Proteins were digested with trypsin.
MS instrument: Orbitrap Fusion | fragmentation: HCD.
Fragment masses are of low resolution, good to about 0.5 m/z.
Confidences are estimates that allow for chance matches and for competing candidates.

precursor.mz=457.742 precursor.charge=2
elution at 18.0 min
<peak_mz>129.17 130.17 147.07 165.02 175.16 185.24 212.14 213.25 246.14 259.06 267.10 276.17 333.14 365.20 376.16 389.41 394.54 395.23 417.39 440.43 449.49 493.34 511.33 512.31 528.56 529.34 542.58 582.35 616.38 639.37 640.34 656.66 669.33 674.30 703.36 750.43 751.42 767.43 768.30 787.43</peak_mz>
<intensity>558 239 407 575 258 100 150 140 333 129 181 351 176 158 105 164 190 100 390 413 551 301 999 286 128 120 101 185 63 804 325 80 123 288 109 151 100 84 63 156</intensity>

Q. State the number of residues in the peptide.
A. It has 9 residues.

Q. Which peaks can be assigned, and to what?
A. {"147.07": "y1", "246.14": "y2", "511.33": "y5", "582.35": "y6", "639.37": "y7", "767.43": "y8", "276.17": "b2", "333.14": "b3", "669.33": "b7", "129.17": "y1-H2O", "259.06": "b2-NH3", "376.16": "a4", "750.43": "y8-NH3 or b8-H2O", "512.31": "y5 M+1", "640.34": "y7 M+1"}

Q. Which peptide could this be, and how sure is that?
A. M[Oxidation]QGAPPAVK
Probability: 0.99
Competing matches: none close